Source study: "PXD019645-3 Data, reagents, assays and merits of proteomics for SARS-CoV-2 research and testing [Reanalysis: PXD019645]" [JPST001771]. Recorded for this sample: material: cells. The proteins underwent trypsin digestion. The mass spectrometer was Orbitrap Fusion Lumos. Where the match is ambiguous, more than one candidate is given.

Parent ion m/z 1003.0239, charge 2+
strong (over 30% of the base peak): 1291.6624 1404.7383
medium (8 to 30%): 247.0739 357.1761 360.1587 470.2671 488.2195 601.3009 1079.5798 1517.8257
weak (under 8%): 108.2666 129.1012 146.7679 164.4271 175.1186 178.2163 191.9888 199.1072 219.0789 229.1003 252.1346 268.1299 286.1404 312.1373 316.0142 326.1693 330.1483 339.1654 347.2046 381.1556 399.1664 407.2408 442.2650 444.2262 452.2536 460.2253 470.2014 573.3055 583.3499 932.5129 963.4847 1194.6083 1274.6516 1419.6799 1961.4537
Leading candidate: MPTSAILPDFSGSVISNIR
Probability correct: 99%
Calculated mass: 2004.0350 Da
Matched intensity: 69%
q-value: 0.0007
Residues the ladder does not order: M1-P2, S4-A5, S11-I18
Peak annotations:
y1	175.12
y9	932.51
y10	1079.58
y11	1194.61
y12	1291.66
y13	1404.74
y14	1517.83
b2	229.10
b3	330.15
b5	488.22
b6	601.30
b3-H2O	312.14
b4-H2O	399.17
b5-H2O	470.20
a6	573.31
int. PT	199.11
int. PTS-H2O	268.13
int. PTS	286.14
int. LPD	326.17
int. PTSA	357.18